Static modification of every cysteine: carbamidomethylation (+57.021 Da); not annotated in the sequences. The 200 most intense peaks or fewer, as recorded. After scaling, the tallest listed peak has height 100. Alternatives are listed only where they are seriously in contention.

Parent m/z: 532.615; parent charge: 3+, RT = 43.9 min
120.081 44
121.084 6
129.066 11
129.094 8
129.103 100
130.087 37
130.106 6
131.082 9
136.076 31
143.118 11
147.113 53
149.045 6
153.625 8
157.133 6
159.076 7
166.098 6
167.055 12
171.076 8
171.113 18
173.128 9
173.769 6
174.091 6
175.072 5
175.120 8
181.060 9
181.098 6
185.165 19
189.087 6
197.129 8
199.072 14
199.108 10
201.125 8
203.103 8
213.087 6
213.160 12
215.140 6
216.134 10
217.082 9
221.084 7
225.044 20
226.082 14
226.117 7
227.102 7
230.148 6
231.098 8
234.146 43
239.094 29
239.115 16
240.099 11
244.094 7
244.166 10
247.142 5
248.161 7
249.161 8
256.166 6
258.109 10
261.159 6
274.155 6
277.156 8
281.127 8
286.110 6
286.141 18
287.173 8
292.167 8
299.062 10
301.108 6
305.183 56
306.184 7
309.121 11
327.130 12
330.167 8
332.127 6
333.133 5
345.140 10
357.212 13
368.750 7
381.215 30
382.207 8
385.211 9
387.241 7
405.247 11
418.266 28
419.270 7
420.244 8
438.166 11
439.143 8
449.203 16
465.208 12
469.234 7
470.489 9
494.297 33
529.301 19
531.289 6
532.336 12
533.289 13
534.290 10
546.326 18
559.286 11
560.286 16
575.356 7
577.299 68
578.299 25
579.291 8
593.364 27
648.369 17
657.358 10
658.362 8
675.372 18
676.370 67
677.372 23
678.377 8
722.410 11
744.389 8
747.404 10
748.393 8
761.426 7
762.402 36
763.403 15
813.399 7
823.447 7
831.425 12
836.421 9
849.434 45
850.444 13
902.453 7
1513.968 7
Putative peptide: KYLGDVASSEQIGTK
P(correct): 99%
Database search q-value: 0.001; Precursor neutral mass: 1594.823 Da; Residues whose order the peaks leave open: K1-Y2, G4-D5
Peak labels: 129.103 (y1-H2O+) | 130.087 (y1-NH3+) | 130.106 (y1-H2O+ M+1) | 136.076 (immonium Y) | 147.113 (y1+) | 201.125 (y4-NH3++) | 230.148 (y2-H2O+) | 248.161 (y2+) | 274.155 (b2-H2O+) | 286.141 (internal-LGD) | 287.173 (y3-H2O+) | 292.167 (b2+) | 305.183 (y3+) | 306.184 (y3+ M+1) | 327.130 (internal-SEQ-H2O) | 345.140 (internal-SEQ) | 385.211 (internal-LGDV) | 387.241 (b3-H2O+) | 405.247 (b3+) | 418.266 (y4+) | 419.270 (y4+ M+1) | 449.203 (internal-YLGD) | 529.301 (y5-NH3+) | 546.326 (y5+) | 559.286 (b5-H2O+) | 577.299 (b5+) | 578.299 (b5+ M+1) | 648.369 (a6+) | 657.358 (y6-H2O+) | 658.362 (y6-H2O+ M+1) | 675.372 (y6+) | 676.370 (b6+) | 677.372 (b6+ M+1) | 678.377 (b6+ M+2) | 744.389 (y7-H2O+) | 747.404 (b7+) | 762.402 (y7+) | 763.403 (y7+ M+1) | 831.425 (y8-H2O+) | 849.434 (y8+) | 850.444 (y8+ M+1) | 902.453 (y9-H2O+)

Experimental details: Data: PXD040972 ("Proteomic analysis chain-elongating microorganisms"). Sample conditions: organism: Clostridium kluyveri-dominated enrichment culture; material: cell pellet; medium: mineral medium. Proteins were subjected to digestion with trypsin. Setup: Q Exactive, HCD.